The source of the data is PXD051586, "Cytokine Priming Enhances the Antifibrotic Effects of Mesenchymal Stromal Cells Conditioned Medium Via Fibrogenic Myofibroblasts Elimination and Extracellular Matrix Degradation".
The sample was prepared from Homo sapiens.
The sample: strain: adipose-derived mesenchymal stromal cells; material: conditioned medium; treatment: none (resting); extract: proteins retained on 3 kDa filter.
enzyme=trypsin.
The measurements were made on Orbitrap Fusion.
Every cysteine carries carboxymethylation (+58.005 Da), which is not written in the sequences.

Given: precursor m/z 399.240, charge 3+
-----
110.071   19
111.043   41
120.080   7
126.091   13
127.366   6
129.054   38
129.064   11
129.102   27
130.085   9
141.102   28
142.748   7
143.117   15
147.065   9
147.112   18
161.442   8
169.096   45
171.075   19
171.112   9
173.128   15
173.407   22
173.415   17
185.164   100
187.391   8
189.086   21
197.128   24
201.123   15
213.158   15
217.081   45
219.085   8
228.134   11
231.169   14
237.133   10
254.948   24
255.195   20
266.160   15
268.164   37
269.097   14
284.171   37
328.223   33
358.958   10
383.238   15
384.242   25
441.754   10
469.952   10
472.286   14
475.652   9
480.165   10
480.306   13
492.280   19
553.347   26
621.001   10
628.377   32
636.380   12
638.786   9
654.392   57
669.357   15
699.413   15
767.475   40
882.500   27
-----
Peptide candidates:
* LVTDLTK(ac)VHK | 90%
Matched intensity: 41%
Taxon: Bos taurus
Peak annotations: 110.07 = imm H; 126.09 = imm K(ac)-NH3; 129.10 = y1-H2O; 130.09 = y1-NH3; 143.12 = imm K(ac); 147.11 = y1; 185.16 = a2; 213.16 = b2; 266.16 = y2-H2O; 284.17 = y2; 383.24 = y3; 384.24 = y6++; 441.75 = y7++; 492.28 = y8++; 553.35 = y4; 636.38 = y5-H2O; 654.39 = y5; 767.48 = y6; 882.50 = y7